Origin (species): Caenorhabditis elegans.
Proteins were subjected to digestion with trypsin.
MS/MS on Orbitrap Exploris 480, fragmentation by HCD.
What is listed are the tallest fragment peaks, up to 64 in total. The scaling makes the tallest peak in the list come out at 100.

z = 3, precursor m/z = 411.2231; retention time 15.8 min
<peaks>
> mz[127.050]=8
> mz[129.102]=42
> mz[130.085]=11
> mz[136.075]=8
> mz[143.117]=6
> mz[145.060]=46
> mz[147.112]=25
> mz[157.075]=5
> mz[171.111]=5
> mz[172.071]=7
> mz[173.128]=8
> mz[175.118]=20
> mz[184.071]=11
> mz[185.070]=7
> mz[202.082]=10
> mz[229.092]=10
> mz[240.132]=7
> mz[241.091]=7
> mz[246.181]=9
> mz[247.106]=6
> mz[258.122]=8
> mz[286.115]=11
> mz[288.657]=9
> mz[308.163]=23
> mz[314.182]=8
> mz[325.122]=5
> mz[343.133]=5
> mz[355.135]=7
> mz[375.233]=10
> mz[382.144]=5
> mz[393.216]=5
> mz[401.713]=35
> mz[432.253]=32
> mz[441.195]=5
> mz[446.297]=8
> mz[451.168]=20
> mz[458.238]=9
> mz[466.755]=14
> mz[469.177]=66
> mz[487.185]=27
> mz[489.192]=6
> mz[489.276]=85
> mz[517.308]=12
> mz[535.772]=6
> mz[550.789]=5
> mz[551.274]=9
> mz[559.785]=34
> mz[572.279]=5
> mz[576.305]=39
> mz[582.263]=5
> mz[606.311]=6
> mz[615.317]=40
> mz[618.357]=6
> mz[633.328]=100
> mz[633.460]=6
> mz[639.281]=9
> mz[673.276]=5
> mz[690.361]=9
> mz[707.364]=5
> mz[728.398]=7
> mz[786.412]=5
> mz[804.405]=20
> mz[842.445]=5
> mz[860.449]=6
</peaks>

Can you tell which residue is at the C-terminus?
Lysine [K].

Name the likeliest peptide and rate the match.
IGEKNEDSLVK (firm, 99%)

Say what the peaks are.
129.102 is y1-H2O, 130.085 is y1-NH3, 143.117 is a2, 147.112 is y1, 171.111 is b2, 246.181 is y2, 446.297 is y4, 458.238 is y8-NH3^2, 466.755 is y8^2, 550.789 is y10-H2O^2, 551.274 is y10-NH3^2, 559.785 is y10^2, 690.361 is y6, 804.405 is y7

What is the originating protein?
26S proteasome non-ATPase regulatory subunit 1 (rpn-2, Q18115), residues 696 to 706.

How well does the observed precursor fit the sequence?
Compared with the calculated m/z (411.2225), the error amounts to +1.5 ppm.

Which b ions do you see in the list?
b2.